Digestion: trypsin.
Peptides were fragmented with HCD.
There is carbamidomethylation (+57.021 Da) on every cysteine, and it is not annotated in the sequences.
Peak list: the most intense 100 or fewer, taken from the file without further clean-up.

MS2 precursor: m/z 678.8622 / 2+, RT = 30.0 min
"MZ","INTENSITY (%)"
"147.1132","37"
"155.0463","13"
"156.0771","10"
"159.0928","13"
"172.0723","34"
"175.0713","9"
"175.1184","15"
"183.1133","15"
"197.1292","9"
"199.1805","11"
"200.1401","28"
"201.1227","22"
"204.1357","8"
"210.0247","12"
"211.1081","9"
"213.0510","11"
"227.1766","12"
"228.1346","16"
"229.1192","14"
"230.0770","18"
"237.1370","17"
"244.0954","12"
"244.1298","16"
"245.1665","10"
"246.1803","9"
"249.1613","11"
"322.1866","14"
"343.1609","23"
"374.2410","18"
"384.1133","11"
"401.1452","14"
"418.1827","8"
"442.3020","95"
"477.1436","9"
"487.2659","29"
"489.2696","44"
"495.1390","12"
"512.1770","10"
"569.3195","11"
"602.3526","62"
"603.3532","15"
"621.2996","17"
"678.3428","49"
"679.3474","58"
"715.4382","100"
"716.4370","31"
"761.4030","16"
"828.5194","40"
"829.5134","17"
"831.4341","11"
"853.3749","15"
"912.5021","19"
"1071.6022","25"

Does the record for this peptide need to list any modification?
Nope.

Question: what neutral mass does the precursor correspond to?
Take the m/z, subtract 1.00728, multiply what remains by 2, and you get 1355.710 Da.

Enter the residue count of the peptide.
12 amino acid residues.

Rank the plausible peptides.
{"GNNDQILLDNLK": "99%"}

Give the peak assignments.
m/z 715.4382: y6
m/z 602.3526: y5
m/z 489.2696: y4
m/z 828.5194: y7
m/z 147.1132: y1
m/z 172.0723: b2
m/z 716.4370: y6 13C
m/z 200.1401: internal NL-CO
m/z 1071.6022: y9
m/z 343.1609: internal LDN
m/z 201.1227: internal LD-CO
m/z 230.0770: internal ND
m/z 374.2410: y3
m/z 228.1346: internal NL
m/z 603.3532: y5 13C
m/z 401.1452: b4
m/z 229.1192: internal LD
m/z 155.0463: b2-NH3
m/z 227.1766: internal IL
m/z 244.0954: internal DQ
m/z 199.1805: internal IL-CO
m/z 384.1133: b4-NH3
m/z 512.1770: b5-NH3

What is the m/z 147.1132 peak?
That peak, m/z 147.1132, is y1: the last residue (K), charge 1+.

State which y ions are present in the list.
y1, y3, y4, y5, y6, y7 and y9.

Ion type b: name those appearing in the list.
b2 and b4.

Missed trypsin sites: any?
None present.